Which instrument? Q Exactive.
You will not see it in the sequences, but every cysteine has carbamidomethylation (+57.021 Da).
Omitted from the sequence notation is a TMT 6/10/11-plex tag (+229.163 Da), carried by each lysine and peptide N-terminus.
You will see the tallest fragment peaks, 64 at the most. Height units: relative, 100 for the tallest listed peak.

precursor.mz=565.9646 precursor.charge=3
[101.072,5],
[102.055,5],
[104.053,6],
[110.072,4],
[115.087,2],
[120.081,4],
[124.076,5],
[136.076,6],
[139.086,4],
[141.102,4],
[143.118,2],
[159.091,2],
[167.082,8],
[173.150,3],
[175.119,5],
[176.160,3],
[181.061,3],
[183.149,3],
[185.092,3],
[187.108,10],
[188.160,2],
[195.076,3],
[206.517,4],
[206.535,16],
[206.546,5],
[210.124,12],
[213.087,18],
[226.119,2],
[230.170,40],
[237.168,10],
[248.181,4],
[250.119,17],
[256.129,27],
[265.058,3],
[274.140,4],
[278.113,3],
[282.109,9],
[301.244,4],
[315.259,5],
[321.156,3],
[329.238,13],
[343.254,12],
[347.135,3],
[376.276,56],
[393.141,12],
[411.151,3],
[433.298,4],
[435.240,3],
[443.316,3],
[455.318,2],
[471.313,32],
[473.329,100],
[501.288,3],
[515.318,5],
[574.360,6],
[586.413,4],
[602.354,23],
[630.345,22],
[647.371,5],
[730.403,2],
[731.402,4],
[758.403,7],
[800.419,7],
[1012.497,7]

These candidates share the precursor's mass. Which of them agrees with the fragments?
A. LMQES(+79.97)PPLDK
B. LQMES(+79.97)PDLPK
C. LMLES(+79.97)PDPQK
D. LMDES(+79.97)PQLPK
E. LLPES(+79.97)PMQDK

Choose B, LQMES(+79.97)PDLPK. Matched ions (b and y): 4 for A, 8 for B, 2 for C, 5 for D and 2 for E.

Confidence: 99%
Peak identities:
101.072  immonium Q
102.055  immonium E
104.053  immonium M
185.092  int(PD-CO)
213.087  int(PD)
230.170  cleaved tag
237.168  y2 2+
265.058  int(S(+79.97)P)
315.259  a1
343.254  b1
376.276  y1
443.316  a2
455.318  y2-H2O
471.313  b2
473.329  y2
574.360  a3
586.413  y3
602.354  b3
731.402  b4
800.419  b5-H3PO4
1012.497  b7-H3PO4